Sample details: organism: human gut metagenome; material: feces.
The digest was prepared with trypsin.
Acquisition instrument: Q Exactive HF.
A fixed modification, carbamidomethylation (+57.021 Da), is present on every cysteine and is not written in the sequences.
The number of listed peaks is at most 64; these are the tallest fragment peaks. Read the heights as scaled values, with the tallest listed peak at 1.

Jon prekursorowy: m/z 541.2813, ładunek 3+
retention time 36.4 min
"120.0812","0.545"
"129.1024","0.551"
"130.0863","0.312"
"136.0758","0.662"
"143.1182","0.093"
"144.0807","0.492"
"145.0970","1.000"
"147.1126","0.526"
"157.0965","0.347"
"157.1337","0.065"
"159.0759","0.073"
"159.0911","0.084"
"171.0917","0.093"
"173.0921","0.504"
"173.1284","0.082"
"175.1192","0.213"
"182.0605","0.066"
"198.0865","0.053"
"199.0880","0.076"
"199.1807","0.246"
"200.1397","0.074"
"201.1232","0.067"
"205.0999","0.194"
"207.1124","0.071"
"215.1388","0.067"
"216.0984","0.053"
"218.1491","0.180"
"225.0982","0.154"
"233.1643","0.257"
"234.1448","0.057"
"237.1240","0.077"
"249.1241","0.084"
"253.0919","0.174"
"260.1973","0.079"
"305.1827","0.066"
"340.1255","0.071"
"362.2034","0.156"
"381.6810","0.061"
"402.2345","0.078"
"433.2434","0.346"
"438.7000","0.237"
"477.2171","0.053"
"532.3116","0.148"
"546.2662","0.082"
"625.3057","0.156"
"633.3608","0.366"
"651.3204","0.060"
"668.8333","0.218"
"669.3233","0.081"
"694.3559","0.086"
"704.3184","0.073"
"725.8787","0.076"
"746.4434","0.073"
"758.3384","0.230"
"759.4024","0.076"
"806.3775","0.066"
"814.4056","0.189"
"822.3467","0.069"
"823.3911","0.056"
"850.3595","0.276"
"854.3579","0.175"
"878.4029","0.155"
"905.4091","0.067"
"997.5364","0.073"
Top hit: TAISHDHNITVSGAAK 0.99
Monoisotopic mass: 1620.8220 Da
Mass error: +0.1 ppm
Matched intensity: 44%
Backbone bonds with an ion: 11 of 15
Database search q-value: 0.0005
Measured neutral mass: 1620.822 Da
Order not shown by the fragments: T1-A2, S4-D6, S12-G13
Labelled peaks: {"129.1024": "y1-H2O", "130.0863": "y1-NH3", "145.0970": "y3++", "147.1126": "y1", "173.0921": "b2", "198.0865": "internal-SGA-H2O", "200.1397": "y2-H2O", "201.1232": "y2-NH3", "216.0984": "internal-SGA", "218.1491": "y2", "340.1255": "internal-SHD", "381.6810": "b7++", "433.2434": "y5", "438.7000": "b8++", "532.3116": "y6", "625.3057": "b6", "633.3608": "y7", "668.8333": "y13++", "669.3233": "y13++ iso1", "746.4434": "y8", "997.5364": "y10"}